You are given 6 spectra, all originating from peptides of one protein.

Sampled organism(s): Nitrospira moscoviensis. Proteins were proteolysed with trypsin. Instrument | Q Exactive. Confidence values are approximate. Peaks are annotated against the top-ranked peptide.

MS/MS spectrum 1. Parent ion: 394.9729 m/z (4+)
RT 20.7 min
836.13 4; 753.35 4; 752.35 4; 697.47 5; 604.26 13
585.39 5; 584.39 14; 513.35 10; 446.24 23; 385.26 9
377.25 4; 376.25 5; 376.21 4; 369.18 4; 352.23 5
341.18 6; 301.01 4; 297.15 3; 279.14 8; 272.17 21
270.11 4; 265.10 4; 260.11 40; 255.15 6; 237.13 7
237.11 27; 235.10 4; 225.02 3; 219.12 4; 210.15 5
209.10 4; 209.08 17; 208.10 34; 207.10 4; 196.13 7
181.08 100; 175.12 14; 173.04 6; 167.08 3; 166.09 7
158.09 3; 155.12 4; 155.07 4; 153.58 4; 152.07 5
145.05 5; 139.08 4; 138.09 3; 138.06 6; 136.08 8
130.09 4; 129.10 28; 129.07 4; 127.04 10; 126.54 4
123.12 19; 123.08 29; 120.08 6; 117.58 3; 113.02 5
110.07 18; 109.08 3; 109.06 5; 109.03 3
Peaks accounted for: 175.12 y1+ +R | 272.17 y2+ +P | 385.26 y3+ +I | 513.35 y4+ +K | 584.39 y5+ +A | 697.47 y6+ +L | 129.07 b2+ +GA | 158.09 y1-NH3+ | 255.15 y2-NH3+ | 110.07 imm H
Top hit: GAM(+15.99)VHPGDVLAKIPR
Reliability: confident, 98%
Not ruled out: nothing close

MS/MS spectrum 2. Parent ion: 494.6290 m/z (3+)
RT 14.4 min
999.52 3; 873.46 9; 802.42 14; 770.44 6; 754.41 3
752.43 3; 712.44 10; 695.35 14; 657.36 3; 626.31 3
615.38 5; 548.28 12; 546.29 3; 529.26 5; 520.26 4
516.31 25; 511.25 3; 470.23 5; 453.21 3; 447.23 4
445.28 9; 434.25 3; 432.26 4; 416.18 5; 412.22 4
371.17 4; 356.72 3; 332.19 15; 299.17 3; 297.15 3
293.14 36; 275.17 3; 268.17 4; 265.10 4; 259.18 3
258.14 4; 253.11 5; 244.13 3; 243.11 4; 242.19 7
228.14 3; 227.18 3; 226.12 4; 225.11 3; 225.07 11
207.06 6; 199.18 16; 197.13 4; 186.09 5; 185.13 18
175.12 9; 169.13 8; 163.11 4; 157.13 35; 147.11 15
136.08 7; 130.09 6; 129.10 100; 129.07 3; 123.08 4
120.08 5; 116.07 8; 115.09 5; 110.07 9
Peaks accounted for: 147.11 y1+ +K | 275.17 y2+ +Q | 332.19 y3+ +G | 445.28 y4+ +L | 516.31 y5+ +A | 615.38 y6+ +V | 712.44 y7+ +P | 356.72 y7++ | 999.52 y10+ +DGD | 242.19 b2+ +IK | 770.44 b7+ | 434.25 b8++ +P | 129.10 y1-H2O+ | 130.09 y1-NH3+ | 258.14 y2-NH3+ | 169.13 b3-H2O++ | 752.43 b7-H2O+ | 268.17 internal PVA | 299.17 internal LGQ | 416.18 internal KDGD
Top hit: IKIKDGDPVALGQK
Reliability: confident, 99%
Not ruled out: nothing close

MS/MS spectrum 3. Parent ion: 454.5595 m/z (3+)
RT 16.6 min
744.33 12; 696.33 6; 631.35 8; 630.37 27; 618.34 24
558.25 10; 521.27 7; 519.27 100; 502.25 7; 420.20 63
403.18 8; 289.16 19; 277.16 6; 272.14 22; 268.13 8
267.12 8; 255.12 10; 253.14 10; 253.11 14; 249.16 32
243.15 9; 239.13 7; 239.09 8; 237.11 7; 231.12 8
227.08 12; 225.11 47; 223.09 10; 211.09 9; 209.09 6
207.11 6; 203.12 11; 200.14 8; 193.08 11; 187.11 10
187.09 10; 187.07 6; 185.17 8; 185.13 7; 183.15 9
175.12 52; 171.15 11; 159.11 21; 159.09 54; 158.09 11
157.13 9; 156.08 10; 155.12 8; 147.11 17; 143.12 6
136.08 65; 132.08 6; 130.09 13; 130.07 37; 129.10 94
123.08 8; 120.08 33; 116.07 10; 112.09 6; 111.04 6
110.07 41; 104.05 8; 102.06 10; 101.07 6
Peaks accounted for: 175.12 y1+ +R | 289.16 y2+ +N | 420.20 y3+ +M | 519.27 y4+ +V | 618.34 y5+ +V | 243.15 b2+ +NK | 558.25 b5+ +EGE | 744.33 b6+ +W | 158.09 y1-NH3+ | 272.14 y2-NH3+ | 403.18 y3-NH3+ | 502.25 y4-NH3+ | 102.06 imm E | 104.05 imm M | 112.09 imm R-NH3 | 159.09 imm W
Top hit: NKEGEWVVMNR
Reliability: confident, 98%
Not ruled out: nothing close

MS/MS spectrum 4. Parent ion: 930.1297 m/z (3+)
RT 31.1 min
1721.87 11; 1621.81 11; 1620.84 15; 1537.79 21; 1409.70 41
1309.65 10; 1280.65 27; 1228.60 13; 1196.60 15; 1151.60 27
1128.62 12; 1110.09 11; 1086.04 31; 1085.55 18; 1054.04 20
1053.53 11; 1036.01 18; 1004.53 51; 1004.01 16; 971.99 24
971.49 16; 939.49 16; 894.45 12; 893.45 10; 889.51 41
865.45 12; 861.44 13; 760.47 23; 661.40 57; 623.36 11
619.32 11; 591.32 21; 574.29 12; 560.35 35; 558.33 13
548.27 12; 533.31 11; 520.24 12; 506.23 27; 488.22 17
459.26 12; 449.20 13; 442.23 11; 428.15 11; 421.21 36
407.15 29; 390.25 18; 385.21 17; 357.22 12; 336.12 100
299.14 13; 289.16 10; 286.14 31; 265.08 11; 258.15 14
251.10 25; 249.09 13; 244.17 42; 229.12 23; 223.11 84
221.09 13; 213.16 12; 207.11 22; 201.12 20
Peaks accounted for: 390.25 y3+ +SRK | 560.35 y5+ +GL | 661.40 y6+ +T | 760.47 y7+ +V | 889.51 y8+ +E | 1004.53 y9+ +D | 1151.60 y10+ +F | 1280.65 y11+ +E | 1409.70 y12+ +E | 1537.79 y13+ +K | 893.45 y15++ +TM(+15.99) | 971.49 y17++ +GV | 1036.01 y18++ +E | 1085.55 y19++ +V | 1309.65 y23++ | 506.23 b5+ | 619.32 b6+ +I | 1620.84 y14-CH4SO+ | 1721.87 y15-CH4SO+ | 861.44 y15-CH4SO++ | 939.49 y17-CH4SO++ | 1004.01 y18-CH4SO++ | 488.22 b5-H2O+ | 591.32 a6+ | 258.15 internal GVT | 286.14 internal GDI | 336.12 internal YGD | 385.21 internal GDIV | 449.20 internal YGDI | 971.99 y17++ M+1 | 1086.04 y19++ M+1
Top hit: VAYGDIVEGVTM(+15.99)KEEFDEVTGLSRK
Reliability: confident, 99%
Not ruled out: nothing close

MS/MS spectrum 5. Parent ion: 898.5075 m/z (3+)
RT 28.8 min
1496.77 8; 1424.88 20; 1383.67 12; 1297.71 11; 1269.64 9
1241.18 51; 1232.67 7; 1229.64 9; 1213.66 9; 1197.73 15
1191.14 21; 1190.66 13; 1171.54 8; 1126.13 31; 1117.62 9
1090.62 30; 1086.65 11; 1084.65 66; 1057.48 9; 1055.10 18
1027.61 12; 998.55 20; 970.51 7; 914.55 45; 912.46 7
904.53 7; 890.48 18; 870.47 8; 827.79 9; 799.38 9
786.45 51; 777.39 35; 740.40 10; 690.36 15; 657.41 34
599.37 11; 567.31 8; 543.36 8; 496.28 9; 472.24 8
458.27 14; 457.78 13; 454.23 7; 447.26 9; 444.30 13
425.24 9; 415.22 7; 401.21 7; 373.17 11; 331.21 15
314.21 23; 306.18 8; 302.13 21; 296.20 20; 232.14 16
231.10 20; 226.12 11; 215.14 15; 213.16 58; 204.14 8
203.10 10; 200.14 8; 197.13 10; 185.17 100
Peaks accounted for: 232.14 y2+ +GR | 331.21 y3+ +V | 444.30 y4+ +I | 543.36 y5+ +V | 657.41 y6+ +N | 786.45 y7+ +E | 914.55 y8+ +K | 457.78 y8++ | 1027.61 y9+ +L | 1084.65 y10+ +G | 1197.73 y11+ +L | 599.37 y11++ | 1424.88 y13+ +NL | 998.55 y18++ | 1055.10 y19++ +I | 1090.62 y20++ +A | 1126.13 y21++ +A | 1190.66 y22++ +E | 1241.18 y23++ +T | 827.79 y23+++ | 1297.71 y24++ +L | 213.16 b2+ +VL | 314.21 b3+ +T | 1269.64 b12+ | 1383.67 b13+ +N | 1496.77 b14+ +L | 890.48 b17++ +LGL | 1117.62 y21-NH3++ | 1232.67 y23-NH3++ | 296.20 b3-H2O+ | 425.24 b4-H2O+ | 496.28 b5-H2O+ | 567.31 b6-H2O+ | 185.17 a2+ | 197.13 internal LT-H2O | 203.10 internal TE-CO | 215.14 internal LT | 231.10 internal TE | 302.13 internal TEA | 373.17 internal TEAA | 415.22 internal LTEA | 458.27 y8++ M+1
Top hit: VLTEAAINGREDNLLGLKENVIVGR
Reliability: confident, 99%
Not ruled out: nothing close

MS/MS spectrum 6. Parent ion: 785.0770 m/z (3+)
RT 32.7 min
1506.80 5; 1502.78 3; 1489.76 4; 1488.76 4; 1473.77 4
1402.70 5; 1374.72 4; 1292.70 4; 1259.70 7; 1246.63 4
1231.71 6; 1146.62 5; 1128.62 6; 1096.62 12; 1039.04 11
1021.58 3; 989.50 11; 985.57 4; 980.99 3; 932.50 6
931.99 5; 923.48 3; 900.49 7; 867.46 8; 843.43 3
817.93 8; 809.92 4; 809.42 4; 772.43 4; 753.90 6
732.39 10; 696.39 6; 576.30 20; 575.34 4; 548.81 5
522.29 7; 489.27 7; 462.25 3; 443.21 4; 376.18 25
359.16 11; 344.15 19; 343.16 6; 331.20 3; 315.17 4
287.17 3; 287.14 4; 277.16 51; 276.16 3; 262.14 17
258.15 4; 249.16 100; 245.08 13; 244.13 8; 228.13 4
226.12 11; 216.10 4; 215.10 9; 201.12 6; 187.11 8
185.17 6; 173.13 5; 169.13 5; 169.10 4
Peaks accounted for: 262.14 y2+ +DK | 376.18 y3+ +N | 489.27 y4+ +I | 576.30 y5+ +S | 732.39 y7+ +GV | 1292.70 y11+ | 696.39 y12++ +V | 1506.80 y13+ +D | 753.90 y13++ | 817.93 y14++ +Q | 867.46 y15++ +V | 931.99 y16++ +E | 1039.04 y18++ +VD | 277.16 b2+ +YL | 244.13 y2-H2O+ | 359.16 y3-NH3+ | 1489.76 y13-NH3+ | 809.42 y14-NH3++ | 923.48 y16-NH3++ | 249.16 a2+ | 169.10 internal VS-H2O | 173.13 internal SI-CO | 187.11 internal VS | 201.12 internal SI | 215.10 internal VD | 228.13 internal VQ | 245.08 internal DE | 315.17 internal SIN | 343.16 internal VQD | 344.15 internal VDE | 443.21 internal VDEV | 809.92 y14-NH3++ M+1 | 932.50 y16++ M+1
Top hit: YLVDEVQDVYRLQGVSINDK
Reliability: confident, 99%
Not ruled out: nothing close

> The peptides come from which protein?
DNA-directed RNA polymerase subunit beta' (rpoC, A0A0K2G9J9).

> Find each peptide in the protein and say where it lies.
NKEGEWVVMNR (962-972), IKIKDGDPVALGQK (997-1010), VAYGDIVEGVTMKEEFDEVTGLSRK (1029-1053), GAMVHPGDVLAKIPR (1102-1116), YLVDEVQDVYRLQGVSINDK (1221-1240), VLTEAAINGREDNLLGLKENVIVGR (1320-1344).

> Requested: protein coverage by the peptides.
110/1395 residues (8%).